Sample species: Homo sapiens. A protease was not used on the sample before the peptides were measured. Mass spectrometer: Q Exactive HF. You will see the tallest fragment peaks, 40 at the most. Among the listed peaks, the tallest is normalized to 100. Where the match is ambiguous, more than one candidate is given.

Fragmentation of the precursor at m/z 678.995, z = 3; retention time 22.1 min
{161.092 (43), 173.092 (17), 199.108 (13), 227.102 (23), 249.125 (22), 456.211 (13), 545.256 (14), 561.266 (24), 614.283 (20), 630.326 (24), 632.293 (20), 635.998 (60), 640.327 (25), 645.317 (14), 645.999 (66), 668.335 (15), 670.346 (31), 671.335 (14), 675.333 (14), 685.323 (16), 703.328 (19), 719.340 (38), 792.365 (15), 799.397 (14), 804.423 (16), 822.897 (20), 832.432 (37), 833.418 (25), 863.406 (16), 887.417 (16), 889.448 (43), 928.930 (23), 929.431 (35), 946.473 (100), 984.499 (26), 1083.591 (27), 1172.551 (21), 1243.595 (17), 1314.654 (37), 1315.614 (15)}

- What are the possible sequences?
  FESRAQLGGPEAAKSDETAA
Reliability: 0.99

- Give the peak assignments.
  946.47 [b9], 161.09 [y2], 889.45 [b8], 719.34 [b6], 1314.65 [b13], 832.43 [b7], 929.43 [b9-NH3], 928.93 [b18-H2O²⁺], 227.10 [internal PE], 249.13 [a2], 1172.55 [b11], 822.90 [b16²⁺], 703.33 [y7-H2O], 1243.60 [b12], 173.09 [internal TA], 863.41 [y9], 887.42 [b17²⁺], 792.37 [y8], 545.26 [y11²⁺], 199.11 [internal PE-CO]

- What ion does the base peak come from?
  The m/z 946.473 peak is b9, meaning the first 9 residues (FESRAQLGG), charge 1+.

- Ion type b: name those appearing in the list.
  b6, b7, b8, b9, b11, b12, b13, b16 and b17.